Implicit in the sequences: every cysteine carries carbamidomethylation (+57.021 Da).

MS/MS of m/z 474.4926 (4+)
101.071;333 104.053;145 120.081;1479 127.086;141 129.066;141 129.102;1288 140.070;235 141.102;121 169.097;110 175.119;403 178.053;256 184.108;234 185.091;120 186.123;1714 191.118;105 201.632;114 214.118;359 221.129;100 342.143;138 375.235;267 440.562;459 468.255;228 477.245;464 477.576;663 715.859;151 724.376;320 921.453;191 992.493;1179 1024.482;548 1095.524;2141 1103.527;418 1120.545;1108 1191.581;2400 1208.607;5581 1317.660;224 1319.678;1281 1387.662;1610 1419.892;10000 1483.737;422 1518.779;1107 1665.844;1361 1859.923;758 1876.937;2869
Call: QTFAQKAQAFEQDRAR
Conf.: 0.99
Mass error: -1.7 ppm | Matched intensity: 28% | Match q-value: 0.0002 | Protein: Chaperone protein Skp (skp, P0AEU9) | Observed mass: 1893.941 Da
Annotation:
ion	m/z
a1	101.07
imm(F)	120.08
y1	175.12
y3++	201.63
y11+++	440.56
y12-NH3++	715.86
y12++	724.38
y7	921.45
y8	992.49
y9-NH3	1103.53
y9	1120.55
y10	1191.58
y11	1319.68
y13	1518.78
y14	1665.84

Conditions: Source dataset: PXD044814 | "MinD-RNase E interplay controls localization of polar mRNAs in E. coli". The origin of the sample is Escherichia coli. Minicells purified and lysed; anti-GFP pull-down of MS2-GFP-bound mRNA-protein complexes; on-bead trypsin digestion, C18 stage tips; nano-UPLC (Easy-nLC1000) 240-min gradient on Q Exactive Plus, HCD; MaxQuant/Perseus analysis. Proteolysis was carried out with trypsin. Source instrument: Q Exactive Plus. Peaks come from MaxQuant's processed lists, in which most multiply charged fragments are given as 1+.